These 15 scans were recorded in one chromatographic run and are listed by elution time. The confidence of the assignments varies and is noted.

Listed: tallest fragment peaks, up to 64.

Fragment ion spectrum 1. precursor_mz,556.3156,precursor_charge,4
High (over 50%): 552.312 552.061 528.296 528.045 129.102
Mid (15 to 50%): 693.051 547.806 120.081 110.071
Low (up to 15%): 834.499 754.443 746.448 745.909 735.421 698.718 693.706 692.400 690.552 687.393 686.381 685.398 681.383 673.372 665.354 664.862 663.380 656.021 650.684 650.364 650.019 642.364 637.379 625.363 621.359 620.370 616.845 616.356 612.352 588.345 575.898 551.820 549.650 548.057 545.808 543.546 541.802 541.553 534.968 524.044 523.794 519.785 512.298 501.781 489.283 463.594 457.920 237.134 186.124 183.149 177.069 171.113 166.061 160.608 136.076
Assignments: y4 (489.283) | y5 (588.345) | y6 (735.421) | y7 (834.499) | y11++ (681.383) | y12++ (745.909) | y15+++ (656.021) | y16+++ (698.718) | b2++ (129.102) | b9++ (616.845) | b10+++ (463.594) | b10-NH3++ (686.381) | prec-H2O++++ (551.820) | prec-NH3++++ (552.061) | H immonium (110.071) | F immonium (120.081) | Y immonium (136.076) | prec-NH3++++ 13C (552.312)
Candidate peptides:
* KKYRREAYHRVFVNRSL (99%)
Calculated monoisotopic mass: 2221.2345 Da
Intensity explained: 40%
Backbone bonds with an ion: 9 of 16
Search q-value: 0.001
Taxon: Homo sapiens
Residues whose order the peaks leave open: Y3-R5, A7-H9, N14-L17

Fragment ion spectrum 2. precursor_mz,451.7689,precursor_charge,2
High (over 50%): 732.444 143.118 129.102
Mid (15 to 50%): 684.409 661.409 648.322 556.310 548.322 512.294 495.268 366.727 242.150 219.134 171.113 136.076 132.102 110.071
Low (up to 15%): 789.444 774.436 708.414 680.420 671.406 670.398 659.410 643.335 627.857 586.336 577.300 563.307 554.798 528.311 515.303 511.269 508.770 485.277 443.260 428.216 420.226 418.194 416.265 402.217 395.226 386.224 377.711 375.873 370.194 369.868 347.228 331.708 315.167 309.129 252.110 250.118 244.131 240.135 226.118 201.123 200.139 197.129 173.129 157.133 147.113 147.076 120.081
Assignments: y1 (132.102) | y2 (219.134) | y3 (347.228) | y7 (659.410) | y8 (774.436) | b2 (244.131) | b3 (315.167) | b5 (485.277) | b6 (556.310) | b7 (684.409) | b8++ (386.224) | y2-H2O (201.123) | b2-H2O (226.118) | b8-NH3++ (377.711) | a6 (528.311) | prec-NH3++ (443.260)
Candidate peptides:
* KDAGLAKSI (99%)
Calculated monoisotopic mass: 901.5233 Da
Intensity explained: 18%
Backbone bonds with an ion: 7 of 8
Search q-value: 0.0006
Residues whose order the peaks leave open: G4-L5

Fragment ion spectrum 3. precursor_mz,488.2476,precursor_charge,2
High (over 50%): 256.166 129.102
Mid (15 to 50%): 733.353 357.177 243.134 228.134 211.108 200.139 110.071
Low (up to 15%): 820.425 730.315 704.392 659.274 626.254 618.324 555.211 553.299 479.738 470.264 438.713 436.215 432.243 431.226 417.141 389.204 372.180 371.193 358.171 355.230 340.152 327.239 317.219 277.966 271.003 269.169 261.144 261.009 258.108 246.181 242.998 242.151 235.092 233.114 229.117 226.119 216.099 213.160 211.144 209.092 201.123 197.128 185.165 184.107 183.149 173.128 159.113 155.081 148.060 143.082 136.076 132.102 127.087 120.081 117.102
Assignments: y2 (246.181) | y3 (317.219) | y4 (432.243) | y5 (618.324) | y6 (733.353) | y7++ (431.226) | b3 (358.171) | b5 (659.274) | b6 (730.315) | b2-NH3 (226.119) | prec-NH3++ (479.738)
Candidate peptides:
* NKDWDAKV (90%)
Calculated monoisotopic mass: 974.4821 Da
Intensity explained: 14%
Backbone bonds with an ion: 6 of 7
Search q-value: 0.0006
Taxon: Homo sapiens
Residues whose order the peaks leave open: K7-V8

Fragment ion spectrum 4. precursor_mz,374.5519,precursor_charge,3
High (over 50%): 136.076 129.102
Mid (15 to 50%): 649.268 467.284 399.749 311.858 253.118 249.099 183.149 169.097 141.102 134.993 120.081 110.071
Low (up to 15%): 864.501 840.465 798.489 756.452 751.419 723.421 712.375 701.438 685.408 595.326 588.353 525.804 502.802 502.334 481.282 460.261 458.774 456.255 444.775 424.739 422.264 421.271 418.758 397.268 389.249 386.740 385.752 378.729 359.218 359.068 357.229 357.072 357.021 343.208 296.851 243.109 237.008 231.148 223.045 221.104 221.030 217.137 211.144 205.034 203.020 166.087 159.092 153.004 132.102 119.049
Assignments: y2 (253.118) | y6 (712.375) | y7 (840.465) | y9++ (525.804) | b2 (169.097) | b7 (756.452) | b7++ (378.729) | a2 (141.102) | internal SKMI (460.261) | internal PLKSKM (685.408) | Y immonium (136.076)
Candidate peptides:
* APLKSKMIYA (99%)
Calculated monoisotopic mass: 1120.6315 Da
Intensity explained: 25%
Backbone bonds with an ion: 6 of 9
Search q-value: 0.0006
Residues whose order the peaks leave open: S5-M7, Y9-A10

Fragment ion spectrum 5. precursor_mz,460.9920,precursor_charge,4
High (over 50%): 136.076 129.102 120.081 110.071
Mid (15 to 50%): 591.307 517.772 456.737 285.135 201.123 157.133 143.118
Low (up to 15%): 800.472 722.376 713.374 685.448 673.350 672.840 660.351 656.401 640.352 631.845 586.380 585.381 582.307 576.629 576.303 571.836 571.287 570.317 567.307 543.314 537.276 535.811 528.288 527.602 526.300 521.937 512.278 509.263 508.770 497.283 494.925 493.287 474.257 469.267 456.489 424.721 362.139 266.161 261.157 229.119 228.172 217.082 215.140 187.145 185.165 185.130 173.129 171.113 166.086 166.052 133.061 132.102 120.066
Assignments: y1 (133.061) | y2 (261.157) | y4 (497.283) | y5 (660.351) | b8++ (424.721) | b9++ (474.257) | b10++ (517.772) | b11++ (591.307) | b12++ (672.840) | b14+++ (527.602) | b10-H2O++ (508.770) | b10-NH3++ (509.263) | b11-H2O++ (582.307) | prec-H2O++++ (456.489) | prec-NH3++++ (456.737) | internal IS-CO (173.129) | internal IS (201.123) | internal VK (228.172) | H immonium (110.071) | F immonium (120.081) | Y immonium (136.076)
Candidate peptides:
* HGEAPRISVSFYHVKN (90%)
Calculated monoisotopic mass: 1839.9380 Da
Intensity explained: 49%
Backbone bonds with an ion: 7 of 15
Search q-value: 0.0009
Taxon: Homo sapiens
Residues whose order the peaks leave open: H1-S8, H13-V14

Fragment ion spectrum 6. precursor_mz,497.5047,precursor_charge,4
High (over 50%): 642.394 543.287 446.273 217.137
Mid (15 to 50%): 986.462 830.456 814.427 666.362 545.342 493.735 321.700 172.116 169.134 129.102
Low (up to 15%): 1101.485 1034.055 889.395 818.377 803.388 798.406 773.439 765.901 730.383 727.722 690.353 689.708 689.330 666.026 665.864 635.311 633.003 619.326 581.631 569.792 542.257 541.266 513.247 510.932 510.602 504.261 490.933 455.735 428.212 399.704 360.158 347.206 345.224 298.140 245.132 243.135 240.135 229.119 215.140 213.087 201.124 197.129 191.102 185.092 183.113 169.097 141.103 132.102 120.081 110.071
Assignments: y3 (345.224) | y4 (446.273) | y5 (545.342) | y6 (642.394) | y6++ (321.700) | y7 (773.439) | y8 (830.456) | y12++ (665.864) | y13++ (730.383) | y14++ (765.901) | y14+++ (510.932) | y15++ (814.427) | y15+++ (543.287) | y16+++ (581.631) | y17+++ (619.326) | b2 (245.132) | b3 (360.158) | a2 (217.137) | internal PA-CO (141.103) | internal PA (169.097) | internal PV-CO (169.134) | internal VT-H2O (183.113) | internal DP-CO (185.092) | internal PV (197.129) | internal VT (201.124) | internal DP (213.087) | internal LD (229.119) | internal PAE (298.140) | internal PAEKD (541.266)
Candidate peptides:
* MLDPAEKDEKGMPVTARV (99%)
Calculated monoisotopic mass: 1985.9914 Da
Intensity explained: 66%
Backbone bonds with an ion: 12 of 17
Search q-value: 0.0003
Taxon: Homo sapiens
Residues whose order the peaks leave open: K7-K10, A16-V18

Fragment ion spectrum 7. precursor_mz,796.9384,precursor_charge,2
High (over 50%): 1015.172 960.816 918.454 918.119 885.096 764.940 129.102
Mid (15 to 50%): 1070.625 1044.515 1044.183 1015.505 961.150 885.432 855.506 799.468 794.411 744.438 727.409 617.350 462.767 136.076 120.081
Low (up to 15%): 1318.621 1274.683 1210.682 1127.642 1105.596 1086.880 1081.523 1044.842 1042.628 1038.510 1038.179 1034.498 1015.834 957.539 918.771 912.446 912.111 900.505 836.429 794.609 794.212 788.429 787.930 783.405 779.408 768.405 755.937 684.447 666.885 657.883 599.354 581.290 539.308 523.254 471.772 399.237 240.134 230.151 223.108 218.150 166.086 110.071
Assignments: y2 (218.150) | y5 (523.254) | y8 (794.411) | b6 (684.447) | b7 (799.468) | b8 (900.505) | b9 (957.539) | b10 (1070.625) | b11 (1127.642) | b12 (1274.683) | b12-CH4SO (1210.682) | a10 (1042.628) | prec-CH4SO++ (764.940) | prec-H2O++ (787.930) | prec-NH3++ (788.429)
Candidate peptides:
* RTLTIVDTGIGM(ox)TKA (45%)
* RTLTLVDTGIGM(ox)TKA (45%)
The I/L forms fit the peaks equally well.

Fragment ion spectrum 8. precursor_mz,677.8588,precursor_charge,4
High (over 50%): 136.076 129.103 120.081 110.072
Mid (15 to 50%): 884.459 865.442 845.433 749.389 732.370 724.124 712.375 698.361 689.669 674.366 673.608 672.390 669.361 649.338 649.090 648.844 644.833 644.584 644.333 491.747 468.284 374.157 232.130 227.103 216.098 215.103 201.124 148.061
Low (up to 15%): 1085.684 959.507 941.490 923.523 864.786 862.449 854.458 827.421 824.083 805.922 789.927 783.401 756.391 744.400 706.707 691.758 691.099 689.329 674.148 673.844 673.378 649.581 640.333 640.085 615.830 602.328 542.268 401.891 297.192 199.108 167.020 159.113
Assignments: y2 (232.130) | b6 (698.361) | b7 (845.433) | b8++ (491.747) | b9++ (542.268) | b14++ (862.449) | b18+++ (712.375) | y2-NH3 (215.103) | b7-H2O (827.421) | prec-NH3++++ (673.608) | internal PAK (297.192) | H immonium (110.072) | F immonium (120.081)
Candidate peptides:
* QNRVAEFHTELERLPAKDIQTNV (90%)
Calculated monoisotopic mass: 2707.4042 Da
Intensity explained: 26%
Backbone bonds with an ion: 7 of 22
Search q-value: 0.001
Taxon: Homo sapiens
Residues whose order the peaks leave open: Q1-E6, E10-L14, P15-D18, I19-T21, N22-V23

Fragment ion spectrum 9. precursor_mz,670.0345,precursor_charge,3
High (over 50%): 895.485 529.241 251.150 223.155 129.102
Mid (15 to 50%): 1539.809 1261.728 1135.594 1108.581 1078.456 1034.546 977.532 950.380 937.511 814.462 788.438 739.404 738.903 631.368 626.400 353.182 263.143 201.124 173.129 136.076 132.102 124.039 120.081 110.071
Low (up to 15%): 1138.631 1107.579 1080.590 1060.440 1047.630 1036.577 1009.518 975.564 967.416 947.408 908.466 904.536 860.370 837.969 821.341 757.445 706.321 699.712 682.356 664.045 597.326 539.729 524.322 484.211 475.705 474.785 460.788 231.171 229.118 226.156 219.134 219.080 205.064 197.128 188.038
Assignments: y2 (219.134) | b2 (251.150) | b4 (529.241) | b11++ (682.356) | b12++ (738.903) | b13++ (788.438) | b14++ (837.969) | b15++ (895.485) | y2-H2O (201.124) | a2 (223.155) | H immonium (110.071) | Y immonium (136.076) | b12++ 13C (739.404)
Candidate peptides:
* HIYDPKVPREQIVVDLS (90%)
Calculated monoisotopic mass: 2007.0789 Da
Intensity explained: 36%
Backbone bonds with an ion: 7 of 16
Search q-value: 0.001
Taxon: Homo sapiens
Residues whose order the peaks leave open: H1-I2, Y3-D4, P5-Q11, L16-S17
Likely co-fragmented peptide: NRGASQAGMTGYGMPRQIL (3+), giving y1 (132.102) | y5 (626.400) | y7 (814.462) | y9 (1034.546) | y10 (1135.594)

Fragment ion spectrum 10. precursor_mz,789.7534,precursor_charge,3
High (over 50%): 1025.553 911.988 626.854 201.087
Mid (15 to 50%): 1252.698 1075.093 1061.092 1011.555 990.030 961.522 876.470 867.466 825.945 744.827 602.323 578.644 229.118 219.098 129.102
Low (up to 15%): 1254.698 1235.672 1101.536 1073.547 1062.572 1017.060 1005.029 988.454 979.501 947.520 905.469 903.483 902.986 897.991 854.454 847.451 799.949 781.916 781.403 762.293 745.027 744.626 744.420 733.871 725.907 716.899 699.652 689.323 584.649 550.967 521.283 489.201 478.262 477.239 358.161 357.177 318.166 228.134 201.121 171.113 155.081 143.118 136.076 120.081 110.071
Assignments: y2 (219.098) | y3 (318.166) | b11 (1252.698) | b11++ (626.854) | b13++ (725.907) | b15++ (825.945) | b16++ (876.470) | b17++ (911.988) | b18++ (961.522) | b19++ (990.030) | b20++ (1025.553) | b21++ (1075.093) | y2-H2O (201.087) | b11-NH3 (1235.672) | b13-H2O++ (716.899) | b14-NH3++ (781.916) | b16-H2O++ (867.466) | b17-H2O++ (902.986) | internal AV-CO (143.118) | internal AV (171.113) | internal VE-CO (201.121) | internal AVG (228.134) | internal VE (229.118) | internal GAVE (357.177) | b17-H2O++ 13C (903.483)
Candidate peptides:
* ELRRLAPITSDPTEATAVGAVEA (90%)
Calculated monoisotopic mass: 2366.2442 Da
Intensity explained: 61%
Backbone bonds with an ion: 9 of 22
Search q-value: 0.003
Taxon: Homo sapiens
Residues whose order the peaks leave open: E1-D11, P12-T13, E14-A15, E22-A23

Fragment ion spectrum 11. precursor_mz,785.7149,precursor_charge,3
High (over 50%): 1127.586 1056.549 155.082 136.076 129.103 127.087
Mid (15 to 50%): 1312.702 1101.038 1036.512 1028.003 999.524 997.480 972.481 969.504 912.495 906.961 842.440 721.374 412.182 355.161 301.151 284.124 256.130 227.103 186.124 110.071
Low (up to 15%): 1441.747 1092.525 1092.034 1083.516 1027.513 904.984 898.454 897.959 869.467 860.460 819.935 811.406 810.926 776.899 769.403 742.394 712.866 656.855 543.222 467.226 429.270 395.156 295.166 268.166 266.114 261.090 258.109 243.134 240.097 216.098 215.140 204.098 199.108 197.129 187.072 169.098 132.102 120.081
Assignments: y1 (132.102) | y2 (295.166) | y5 (742.394) | y7 (912.495) | y8 (999.524) | y9 (1056.549) | y10 (1127.586) | y12 (1312.702) | y12++ (656.855) | y13 (1441.747) | y13++ (721.374) | y15++ (842.440) | y16++ (906.961) | y17++ (972.481) | y18++ (1036.512) | y19++ (1101.038) | b2 (155.082) | b3 (284.124) | b4 (412.182) | b5 (543.222) | y13-NH3++ (712.866) | y14-H2O++ (776.899) | y16-H2O++ (897.959) | y16-NH3++ (898.454) | y18-H2O++ (1027.513) | y18-NH3++ (1028.003) | y19-H2O++ (1092.034) | y19-NH3++ (1092.525) | b3-H2O (266.114) | b4-NH3 (395.156) | a2 (127.087) | a3 (256.130) | internal GK (186.124) | internal EG (187.072) | internal PE-CO (199.108) | internal EL-CO (215.140) | internal AGS (216.098) | internal PE (227.103) | internal EQ-H2O (240.097) | internal EL (243.134) | internal EQ (258.109) | internal ME (261.090) | internal PEQ (355.161) | Y immonium (136.076)
Candidate peptides:
* GPEQMELEEGKAGSGLRQYYL (99%)
Calculated monoisotopic mass: 2354.1213 Da
Intensity explained: 73%
Backbone bonds with an ion: 14 of 20
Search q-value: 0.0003
Taxon: Homo sapiens
Residues whose order the peaks leave open: G1-P2, L7-E8, G10-K11, G15-L16, R17-Y19

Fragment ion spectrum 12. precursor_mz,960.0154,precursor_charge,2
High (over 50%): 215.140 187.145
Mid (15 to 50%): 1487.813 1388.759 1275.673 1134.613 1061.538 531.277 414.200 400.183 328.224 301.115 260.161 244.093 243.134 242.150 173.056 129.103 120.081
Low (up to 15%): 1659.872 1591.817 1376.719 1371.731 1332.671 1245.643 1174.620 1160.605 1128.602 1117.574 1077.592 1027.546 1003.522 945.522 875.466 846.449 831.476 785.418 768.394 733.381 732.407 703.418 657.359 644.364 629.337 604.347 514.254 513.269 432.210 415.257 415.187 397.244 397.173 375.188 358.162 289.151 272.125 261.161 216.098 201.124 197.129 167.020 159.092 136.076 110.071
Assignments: y2 (260.161) | y3 (375.188) | y4 (432.210) | y5 (531.277) | y6 (644.364) | y10 (1077.592) | y11 (1134.613) | y13 (1376.719) | y15 (1591.817) | b2 (215.140) | b3 (328.224) | b4 (415.257) | b6 (657.359) | b7 (785.418) | b10 (1027.546) | b11 (1128.602) | b12 (1275.673) | b13 (1388.759) | b14 (1487.813) | b16 (1659.872) | y2-H2O (242.150) | y2-NH3 (243.134) | y3-NH3 (358.162) | y4-H2O (414.200) | y4-NH3 (415.187) | y5-H2O (513.269) | y5-NH3 (514.254) | y12-NH3 (1245.643) | b2-H2O (197.129) | b4-H2O (397.244) | b7-NH3 (768.394) | b12-H2O++ (629.337) | b13-NH3 (1371.731) | a2 (187.145) | internal GD (173.056) | internal LS (201.124) | internal SQ (216.098) | internal DQ (244.093) | internal FI (261.161) | internal VGD (272.125) | internal GDQ (301.115) | internal VGDQ (400.183) | F immonium (120.081)
Candidate peptides:
* TLLSQNQGGKTFIVGDQI (99%)
Calculated monoisotopic mass: 1918.0160 Da
Intensity explained: 78%
Backbone bonds with an ion: 14 of 17
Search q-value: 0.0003
Taxon: Homo sapiens
Residues whose order the peaks leave open: T1-L2, G9-K10, Q17-I18

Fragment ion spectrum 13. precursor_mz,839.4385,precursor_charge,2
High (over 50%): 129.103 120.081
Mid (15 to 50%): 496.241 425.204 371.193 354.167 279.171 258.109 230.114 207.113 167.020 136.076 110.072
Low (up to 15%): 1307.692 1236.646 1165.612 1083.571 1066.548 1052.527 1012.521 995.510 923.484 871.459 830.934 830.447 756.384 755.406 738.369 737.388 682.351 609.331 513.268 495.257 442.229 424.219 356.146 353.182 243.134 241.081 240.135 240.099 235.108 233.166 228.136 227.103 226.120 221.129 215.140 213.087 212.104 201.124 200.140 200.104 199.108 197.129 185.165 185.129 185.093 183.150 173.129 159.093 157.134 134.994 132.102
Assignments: y1 (132.102) | y2 (279.171) | y8 (923.484) | y9 (1052.527) | y10 (1165.612) | y11 (1236.646) | y12 (1307.692) | b2 (258.109) | b3 (371.193) | b4 (442.229) | b5 (513.268) | b10 (1083.571) | b2-H2O (240.099) | b2-NH3 (241.081) | b3-H2O (353.182) | b3-NH3 (354.167) | b4-H2O (424.219) | b4-NH3 (425.204) | b5-H2O (495.257) | b5-NH3 (496.241) | b6-NH3 (609.331) | b7-H2O (737.388) | b7-NH3 (738.369) | b9-NH3 (995.510) | b10-NH3 (1066.548) | a2 (230.114) | prec-NH3++ (830.934) | internal LA-CO (157.134) | internal LA (185.129) | internal AQ (200.104) | internal SF-CO (207.113) | internal EL-CO (215.140) | internal SF (235.108) | internal EL (243.134) | F immonium (120.081)
Candidate peptides:
* QELAALEKEAQTSFL (99%)
Calculated monoisotopic mass: 1676.8621 Da
Intensity explained: 53%
Backbone bonds with an ion: 9 of 14
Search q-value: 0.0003
Taxon: Homo sapiens
Residues whose order the peaks leave open: Q1-E2, K8-A10, Q11-S13

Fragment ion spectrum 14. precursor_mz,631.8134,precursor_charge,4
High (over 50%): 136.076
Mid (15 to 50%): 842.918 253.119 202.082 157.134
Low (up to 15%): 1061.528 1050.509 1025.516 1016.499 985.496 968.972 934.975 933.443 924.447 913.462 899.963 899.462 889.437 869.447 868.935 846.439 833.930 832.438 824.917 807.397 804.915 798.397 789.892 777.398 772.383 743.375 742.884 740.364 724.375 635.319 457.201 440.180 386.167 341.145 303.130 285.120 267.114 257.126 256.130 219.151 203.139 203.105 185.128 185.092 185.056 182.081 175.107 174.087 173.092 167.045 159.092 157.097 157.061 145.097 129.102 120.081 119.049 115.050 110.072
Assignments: y2 (253.119) | y14++ (868.935) | y16++ (968.972) | y17++ (1025.516) | b2 (202.082) | b3 (303.130) | y15-H2O++ (924.447) | b2-NH3 (185.056) | b3-H2O (285.120) | b4-H2O (386.167) | b5-H2O (457.201) | a2 (174.087) | internal TA-CO (145.097) | internal AI-CO (157.134) | internal TA (173.092) | internal AI (185.128) | H immonium (110.072) | F immonium (120.081) | Y immonium (136.076) | W immonium (159.092)
Candidate peptides:
* SNTTAIAEAWARLDHKFDLMYA (90%)
Calculated monoisotopic mass: 2523.2216 Da
Intensity explained: 49%
Backbone bonds with an ion: 6 of 21
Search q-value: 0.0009
Residues whose order the peaks leave open: S1-N2, T4-A5, A7-E8, A9-M20, Y21-A22

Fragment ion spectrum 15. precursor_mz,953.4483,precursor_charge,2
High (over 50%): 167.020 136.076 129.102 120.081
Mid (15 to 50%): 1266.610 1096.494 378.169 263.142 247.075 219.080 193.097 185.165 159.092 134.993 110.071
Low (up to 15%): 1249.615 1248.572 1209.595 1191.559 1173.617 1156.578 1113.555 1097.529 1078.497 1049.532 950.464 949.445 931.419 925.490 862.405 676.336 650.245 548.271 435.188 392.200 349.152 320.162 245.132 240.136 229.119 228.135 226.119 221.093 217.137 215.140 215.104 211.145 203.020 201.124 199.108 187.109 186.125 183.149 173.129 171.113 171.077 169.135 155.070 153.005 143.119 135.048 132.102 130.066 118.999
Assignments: y1 (132.102) | y2 (263.142) | y3 (378.169) | b7 (676.336) | b9 (862.405) | b11 (1096.494) | b12 (1209.595) | b13 (1266.610) | y2-H2O (245.132) | b10-H2O (931.419) | b11-H2O (1078.497) | b12-H2O (1191.559) | b13-H2O (1248.572) | a2 (185.165) | internal IGG (228.135) | internal GYV (320.162) | internal GGYA (349.152) | internal GYVD (435.188) | F immonium (120.081) | Y immonium (136.076)
Candidate peptides:
* VIGGYADGESFLGYVDML (90%)
Calculated monoisotopic mass: 1904.8866 Da
Intensity explained: 40%
Backbone bonds with an ion: 8 of 17
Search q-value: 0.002
Taxon: Homo sapiens
Residues whose order the peaks leave open: V1-D7, G8-E9, S10-F11, Y14-V15

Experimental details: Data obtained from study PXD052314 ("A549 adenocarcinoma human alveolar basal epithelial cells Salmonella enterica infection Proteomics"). Species in the dataset: Escherichia coli and Homo sapiens. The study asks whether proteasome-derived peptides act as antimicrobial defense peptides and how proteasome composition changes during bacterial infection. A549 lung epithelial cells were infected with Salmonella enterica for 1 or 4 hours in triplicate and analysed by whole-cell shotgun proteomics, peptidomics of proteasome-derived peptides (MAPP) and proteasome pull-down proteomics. Experimental condition: strain: A549; material: cells. These are peptides measured without any protease digest. Instrument: Orbitrap Exploris 480 (fragmentation by HCD).